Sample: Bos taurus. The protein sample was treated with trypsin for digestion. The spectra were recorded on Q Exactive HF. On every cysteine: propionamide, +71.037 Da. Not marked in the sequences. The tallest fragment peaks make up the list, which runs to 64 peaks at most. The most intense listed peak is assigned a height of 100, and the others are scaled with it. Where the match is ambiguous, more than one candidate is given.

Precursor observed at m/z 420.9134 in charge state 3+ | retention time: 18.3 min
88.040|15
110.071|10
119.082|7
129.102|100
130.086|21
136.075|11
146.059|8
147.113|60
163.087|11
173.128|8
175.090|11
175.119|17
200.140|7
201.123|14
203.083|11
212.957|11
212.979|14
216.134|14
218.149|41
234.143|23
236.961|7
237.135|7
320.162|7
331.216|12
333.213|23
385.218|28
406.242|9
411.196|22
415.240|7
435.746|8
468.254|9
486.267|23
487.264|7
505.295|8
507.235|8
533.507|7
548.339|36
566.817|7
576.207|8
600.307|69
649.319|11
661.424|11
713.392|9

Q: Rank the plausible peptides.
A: RIDTNLSKVSK, probability 0.99

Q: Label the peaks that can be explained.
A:
- imm(D), 88.04
- y1-H2O, 129.10
- y1-NH3, 130.09
- y1, 147.11
- int(LS-CO), 173.13
- int(LS), 201.12
- y2-H2O, 216.13
- y2, 234.14
- y6²⁺, 331.22
- y3, 333.21
- b3, 385.22
- parent-NH3³⁺, 415.24
- b4-H2O, 468.25
- b4, 486.27
- y9-H2O²⁺, 487.26
- b9-H2O²⁺, 505.30
- y5, 548.34
- b5, 600.31
- y6, 661.42
- b6, 713.39

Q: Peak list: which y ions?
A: y1, y2, y3, y5 and y6.

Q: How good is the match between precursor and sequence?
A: Using the theoretical m/z of 420.9139, one obtains an error of -1.1 ppm.

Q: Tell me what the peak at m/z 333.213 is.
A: Peak at m/z 333.213, assigned y3: the last 3 residues (VSK), charge 1+.

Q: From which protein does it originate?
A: Succinate dehydrogenase [ubiquinone] iron-sulfur subunit, mitochondrial (SDHB, Q3T189), residues 116 to 126; number of other genes with the same peptide: 1.